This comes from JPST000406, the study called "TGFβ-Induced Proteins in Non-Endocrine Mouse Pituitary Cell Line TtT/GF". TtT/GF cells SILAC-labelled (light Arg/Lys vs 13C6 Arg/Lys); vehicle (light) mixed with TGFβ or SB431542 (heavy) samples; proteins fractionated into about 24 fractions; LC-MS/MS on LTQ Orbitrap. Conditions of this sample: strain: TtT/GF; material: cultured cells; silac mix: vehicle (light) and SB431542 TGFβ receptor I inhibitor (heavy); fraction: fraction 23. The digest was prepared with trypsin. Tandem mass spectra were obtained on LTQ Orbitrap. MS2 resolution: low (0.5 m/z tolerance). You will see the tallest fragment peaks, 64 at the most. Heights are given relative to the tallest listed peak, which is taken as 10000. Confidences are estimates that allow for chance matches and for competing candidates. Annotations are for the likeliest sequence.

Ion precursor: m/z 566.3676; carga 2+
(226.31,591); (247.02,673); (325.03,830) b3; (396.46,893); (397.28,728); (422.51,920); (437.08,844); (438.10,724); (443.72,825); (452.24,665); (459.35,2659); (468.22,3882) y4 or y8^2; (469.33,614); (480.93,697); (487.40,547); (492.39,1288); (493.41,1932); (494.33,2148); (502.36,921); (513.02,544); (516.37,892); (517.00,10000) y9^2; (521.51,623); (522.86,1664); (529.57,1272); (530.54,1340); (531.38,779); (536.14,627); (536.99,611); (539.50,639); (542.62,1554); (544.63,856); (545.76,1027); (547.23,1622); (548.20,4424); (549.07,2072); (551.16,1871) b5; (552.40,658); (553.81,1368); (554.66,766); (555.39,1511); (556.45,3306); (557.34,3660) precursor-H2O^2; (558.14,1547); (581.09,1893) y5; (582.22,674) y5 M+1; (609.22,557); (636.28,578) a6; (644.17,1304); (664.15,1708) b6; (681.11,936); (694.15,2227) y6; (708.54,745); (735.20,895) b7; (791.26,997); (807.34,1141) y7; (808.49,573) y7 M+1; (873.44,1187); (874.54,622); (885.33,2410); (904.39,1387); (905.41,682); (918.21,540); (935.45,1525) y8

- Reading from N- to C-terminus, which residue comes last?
  It is lysine (K).

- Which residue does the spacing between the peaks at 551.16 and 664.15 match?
  Between the peaks lies a gap of 112.99, matching leucine or isoleucine (L/I), for which the residue mass is 113.08.

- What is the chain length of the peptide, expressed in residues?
  It contains 10 residues.

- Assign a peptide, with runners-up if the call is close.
  1) VPQLLIAPFK[Label:13C(6)] [very high, 99%]

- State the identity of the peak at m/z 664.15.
  m/z 664.15 is labelled b6, which refers to the first 6 residues (VPQLLI), charge 1+.